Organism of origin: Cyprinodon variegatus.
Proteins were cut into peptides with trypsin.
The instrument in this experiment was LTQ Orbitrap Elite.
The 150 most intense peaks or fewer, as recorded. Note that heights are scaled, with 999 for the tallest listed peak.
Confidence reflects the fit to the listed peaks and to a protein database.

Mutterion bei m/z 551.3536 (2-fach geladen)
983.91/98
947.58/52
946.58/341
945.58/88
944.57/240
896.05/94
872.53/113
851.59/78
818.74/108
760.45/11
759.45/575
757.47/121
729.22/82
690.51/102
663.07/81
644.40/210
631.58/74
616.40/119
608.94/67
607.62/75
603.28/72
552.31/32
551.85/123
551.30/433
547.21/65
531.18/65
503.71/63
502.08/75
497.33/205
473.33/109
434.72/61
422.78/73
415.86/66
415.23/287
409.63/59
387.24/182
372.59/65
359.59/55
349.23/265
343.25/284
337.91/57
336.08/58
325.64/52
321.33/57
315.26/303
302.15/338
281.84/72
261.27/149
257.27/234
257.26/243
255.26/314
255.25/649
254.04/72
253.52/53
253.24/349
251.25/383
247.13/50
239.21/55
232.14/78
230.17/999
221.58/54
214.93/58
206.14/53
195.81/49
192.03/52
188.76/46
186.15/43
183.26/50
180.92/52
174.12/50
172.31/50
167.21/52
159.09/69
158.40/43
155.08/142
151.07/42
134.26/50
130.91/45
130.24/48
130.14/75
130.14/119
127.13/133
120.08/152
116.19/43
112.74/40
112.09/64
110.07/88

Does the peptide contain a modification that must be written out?
Yes. Modification entry: a TMT 6/10/11-plex tag on the N-terminus.

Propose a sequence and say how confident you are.
[+229.1629]-LPGFLIGR (prob. 0.90)

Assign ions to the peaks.
whole tag 230.17, y7 759.45, a1 315.26, b1 343.25, b4 644.40, b3 497.33, immonium F 120.08, tag reporter 127.13, b5 757.47, a4 616.40, tag reporter 130.14, y2 232.14, tag reporter 130.14, immonium R-NH3 112.09, y7 13C 760.45

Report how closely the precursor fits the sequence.
By calculation the m/z is 551.3527, which means an error of +1.6 ppm.

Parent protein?
LETM1 domain containing 1 (A0A3Q2CRN8), residues 266 to 273.